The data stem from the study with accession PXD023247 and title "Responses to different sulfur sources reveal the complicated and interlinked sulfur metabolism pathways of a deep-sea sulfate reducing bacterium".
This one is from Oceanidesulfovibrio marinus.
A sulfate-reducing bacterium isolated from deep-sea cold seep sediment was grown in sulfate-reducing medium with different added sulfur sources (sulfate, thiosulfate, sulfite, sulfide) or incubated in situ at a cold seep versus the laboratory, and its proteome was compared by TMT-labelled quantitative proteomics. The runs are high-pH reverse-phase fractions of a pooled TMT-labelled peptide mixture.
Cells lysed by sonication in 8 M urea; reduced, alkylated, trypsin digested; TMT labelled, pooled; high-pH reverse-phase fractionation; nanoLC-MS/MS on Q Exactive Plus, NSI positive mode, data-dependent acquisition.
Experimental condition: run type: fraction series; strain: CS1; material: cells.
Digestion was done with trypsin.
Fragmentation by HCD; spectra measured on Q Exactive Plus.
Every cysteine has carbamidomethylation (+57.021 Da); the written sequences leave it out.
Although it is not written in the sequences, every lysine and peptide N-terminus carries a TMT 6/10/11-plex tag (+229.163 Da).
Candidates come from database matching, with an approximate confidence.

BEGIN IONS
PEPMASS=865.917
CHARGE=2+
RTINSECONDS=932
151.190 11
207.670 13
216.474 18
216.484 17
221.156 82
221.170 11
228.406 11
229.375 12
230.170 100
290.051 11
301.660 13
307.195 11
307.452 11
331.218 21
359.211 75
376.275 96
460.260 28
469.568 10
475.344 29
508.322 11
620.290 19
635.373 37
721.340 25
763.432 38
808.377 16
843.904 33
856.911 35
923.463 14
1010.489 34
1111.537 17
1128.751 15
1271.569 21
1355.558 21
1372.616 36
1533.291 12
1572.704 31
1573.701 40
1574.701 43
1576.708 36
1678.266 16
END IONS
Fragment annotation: 230.170 [intact tag] | 331.218 [a1] | 359.211 [b1] | 376.275 [y1] | 460.260 [b2] | 475.344 [y2] | 620.290 [b3] | 635.373 [y3] | 721.340 [b4] | 763.432 [y5] | 808.377 [b5] | 856.911 [precursor-18^2] | 923.463 [y6] | 1010.489 [y7] | 1111.537 [y8] | 1271.569 [y9] | 1355.558 [b10] | 1372.616 [y10]
Candidate sequences:
  ETCTSCGACVK - 99%
PTMs: only the fixed ones
Calculated monoisotopic mass: 1729.8203 Da
Explained intensity: 58%
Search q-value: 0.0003
Observed mass: 1729.819 Da